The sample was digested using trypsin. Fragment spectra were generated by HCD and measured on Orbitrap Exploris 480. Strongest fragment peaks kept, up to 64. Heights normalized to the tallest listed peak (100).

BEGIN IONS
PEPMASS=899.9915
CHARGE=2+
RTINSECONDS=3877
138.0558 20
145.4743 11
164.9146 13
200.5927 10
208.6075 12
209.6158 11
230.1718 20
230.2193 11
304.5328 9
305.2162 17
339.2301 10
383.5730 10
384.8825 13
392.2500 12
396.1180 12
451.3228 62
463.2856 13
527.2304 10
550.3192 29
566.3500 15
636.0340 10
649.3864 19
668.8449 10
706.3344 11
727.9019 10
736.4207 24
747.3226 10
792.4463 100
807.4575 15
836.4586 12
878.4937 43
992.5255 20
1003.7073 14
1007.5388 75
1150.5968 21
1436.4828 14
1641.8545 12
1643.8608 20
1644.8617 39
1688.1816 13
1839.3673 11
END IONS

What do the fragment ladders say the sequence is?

The precursor sits at m/z 899.9915 with charge 2+, so the neutral mass is 1797.968 Da.

y series from the C-terminal end, starting value H2O + H+ (19.018):
y1 451.3228: +432.3050 = K(+304.21)
y2 566.3500: +115.0272 = D
y4 792.4463: +226.0963 = a gap that fits E + P (order open)
y6 992.5255: +200.0792 = a gap that fits A + E, or C + P (order open)
y8 1150.5968: +158.0713 = a gap that fits A + S, or G + T (order open)
Taking the last y ion from MH+ leaves 648.38 = an open gap

Here is the b series, read from the N-terminus and starting from a proton (1.007):
b1 392.2500: +391.2427 = S with the terminal +304.21
b2 463.2856: +71.0356 = A
b3 550.3192: +87.0336 = S
b4 649.3864: +99.0672 = V
b5 736.4207: +87.0343 = S
b6 807.4575: +71.0368 = A
b7 878.4937: +71.0362 = A
b8 1007.5388: +129.0451 = E

Reading, N- to C-terminus: (+304.21)-SASVSAAE(226.0963 Da)DK(+304.21) (unresolved stretches are given as masses).

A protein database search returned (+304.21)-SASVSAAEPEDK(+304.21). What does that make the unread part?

PE weighs 226.095, for the gap of 226.0963.
The whole peptide comes to 1797.961 Da, against 1797.968 measured.

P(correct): 0.99
Fragment matches:
- y1, 451.3228
- y2, 566.3500
- y4, 792.4463
- y6, 992.5255
- y8, 1150.5968
- b1, 392.2500
- b2, 463.2856
- b3, 550.3192
- b4, 649.3864
- b5, 736.4207
- b6, 807.4575
- b7, 878.4937
- b8, 1007.5388
- tag ion, 305.2162